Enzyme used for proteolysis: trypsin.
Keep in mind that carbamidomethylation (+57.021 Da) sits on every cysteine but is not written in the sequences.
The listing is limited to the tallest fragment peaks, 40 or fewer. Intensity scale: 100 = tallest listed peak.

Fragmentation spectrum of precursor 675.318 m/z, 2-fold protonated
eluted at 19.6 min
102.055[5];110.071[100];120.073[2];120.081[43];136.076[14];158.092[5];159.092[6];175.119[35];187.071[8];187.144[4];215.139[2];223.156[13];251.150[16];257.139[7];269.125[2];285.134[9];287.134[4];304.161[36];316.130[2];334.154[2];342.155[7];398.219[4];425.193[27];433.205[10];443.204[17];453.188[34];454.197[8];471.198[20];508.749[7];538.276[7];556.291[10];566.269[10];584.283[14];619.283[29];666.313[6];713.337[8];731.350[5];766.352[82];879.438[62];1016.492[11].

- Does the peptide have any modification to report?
  The answer is no.

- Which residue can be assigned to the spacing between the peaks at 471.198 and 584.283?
  The match is leucine or isoleucine (L/I): gap 113.085, residue mass 113.084.

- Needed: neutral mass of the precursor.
  Evaluating 2 × (m/z − 1.00728) gives 1348.621 Da.

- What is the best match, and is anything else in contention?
  1. EGFHLFWEER (confidence 0.99)

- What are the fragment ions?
  102.055 (a1); 110.071 (imm(H)); 120.081 (imm(F)); 158.092 (y1-NH3); 159.092 (imm(W)); 175.119 (y1); 187.071 (b2); 223.156 (internal HL-CO); 251.150 (internal HL); 257.139 (internal FH-CO); 285.134 (internal FH); 287.134 (y2-NH3); 304.161 (y2); 316.130 (b3-H2O); 334.154 (internal FW); 342.155 (internal GFH); 398.219 (internal FHL); 433.205 (y3); 443.204 (a4); 453.188 (b4-H2O); 471.198 (b4); 508.749 (y7^2); 556.291 (a5); 566.269 (b5-H2O); 584.283 (b5); 619.283 (y4); 666.313 (prec-H2O^2); 713.337 (b6-H2O); 731.350 (b6); 766.352 (y5); 879.438 (y6); 1016.492 (y7)

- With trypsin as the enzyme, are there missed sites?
  Zero missed sites.

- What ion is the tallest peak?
  Identity of m/z 110.071: imm(H) - the immonium ion of histidine.